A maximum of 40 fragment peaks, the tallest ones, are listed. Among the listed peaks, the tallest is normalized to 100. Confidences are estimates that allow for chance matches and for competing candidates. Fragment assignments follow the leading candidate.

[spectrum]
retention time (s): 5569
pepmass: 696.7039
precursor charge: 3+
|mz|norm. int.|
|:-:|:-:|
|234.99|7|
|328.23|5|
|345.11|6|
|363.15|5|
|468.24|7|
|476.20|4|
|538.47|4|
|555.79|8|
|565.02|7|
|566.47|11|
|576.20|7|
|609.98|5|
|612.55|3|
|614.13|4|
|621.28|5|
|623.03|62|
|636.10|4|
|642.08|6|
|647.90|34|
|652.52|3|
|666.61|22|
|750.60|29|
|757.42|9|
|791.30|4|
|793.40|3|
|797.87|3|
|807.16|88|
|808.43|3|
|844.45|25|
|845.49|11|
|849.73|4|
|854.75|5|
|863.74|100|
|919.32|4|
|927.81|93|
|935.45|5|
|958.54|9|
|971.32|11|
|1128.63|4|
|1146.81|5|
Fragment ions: 234.99 = y2; 363.15 = y3; 476.20 = y4; 757.42 = y7; 844.45 = y8; 935.45 = b8; 468.24 = b8++; 566.47 = b10++; 623.03 = b11++; 666.61 = b12++; 750.60 = b14++; 807.16 = b15++; 863.74 = b16++; 927.81 = b17++; 971.32 = b18++; 647.90 = b18+++; 845.49 = y8 iso1
Proposed peptide: DSRIKGYDPVISPALIQSE (prob. 99%)
Elemental formula: C92H150N24O31; Theoretical neutral mass: 2087.0899 Da; From protein: Putative phospho-2-dehydro-3-deoxyheptonate aldolase (SPAC24H6.10c, Q09755); Organism: Schizosaccharomyces pombe

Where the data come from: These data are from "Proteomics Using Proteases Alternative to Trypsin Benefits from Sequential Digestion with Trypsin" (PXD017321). Source species: Schizosaccharomyces pombe OY26. Sample details: strain: oy26; material: whole cell lysate; extract: in-gel digest with GluC. The protease used was Glu-C. The peptide ions were fragmented by CID; the mass spectrometer was LTQ Orbitrap Elite. Expect fragment mass errors of up to 0.5 m/z.